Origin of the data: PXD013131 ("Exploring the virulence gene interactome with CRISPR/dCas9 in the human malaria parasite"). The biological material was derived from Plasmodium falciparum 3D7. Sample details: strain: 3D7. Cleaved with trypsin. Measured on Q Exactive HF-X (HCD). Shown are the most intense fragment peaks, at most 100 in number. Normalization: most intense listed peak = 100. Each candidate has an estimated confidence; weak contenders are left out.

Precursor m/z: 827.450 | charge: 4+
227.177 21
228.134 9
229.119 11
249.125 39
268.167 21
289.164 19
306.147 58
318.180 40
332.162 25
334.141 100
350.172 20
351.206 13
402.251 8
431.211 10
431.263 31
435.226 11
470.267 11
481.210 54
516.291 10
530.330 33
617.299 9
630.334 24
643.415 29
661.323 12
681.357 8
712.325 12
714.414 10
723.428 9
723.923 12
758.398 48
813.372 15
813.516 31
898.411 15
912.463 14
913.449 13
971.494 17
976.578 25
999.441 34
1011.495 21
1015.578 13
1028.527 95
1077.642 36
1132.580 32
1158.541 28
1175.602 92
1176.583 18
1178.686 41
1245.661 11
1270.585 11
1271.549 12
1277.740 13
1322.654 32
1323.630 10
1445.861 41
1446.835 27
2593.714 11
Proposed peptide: TFTVTEKPEVIDASELTPAVTTYK[+42.0106]LVINGK
Reliability: 90%
Mods: acetylation on K24
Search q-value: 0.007
Protein match: Immunoglobulin G-binding protein G (spg, P06654)
Protein positions: 277-306
Organism: Streptococcus sp.
Measured neutral mass: 3305.771 Da
Residues the ladder does not order: T1-F2, V4-V10, D12-L16, P18-A19, N28-K30
Labelled peaks:
318.18	y3+
431.26	y4+
530.33	y5+
643.42	y6+
813.52	y7+
976.58	y8+
1077.64	y9+
1178.69	y10+
1277.74	y11+
1445.86	y13+
723.43	y13++
516.29	y14+++
249.13	b2+
350.17	b3+
1132.58	b10+
1245.66	b11+
714.41	y13-H2O++
332.16	b3-H2O+
661.32	b6-H2O+
971.49	b18-NH3++
268.17	int PAV
431.21	int TVTE
435.23	int TYK[+42.0106]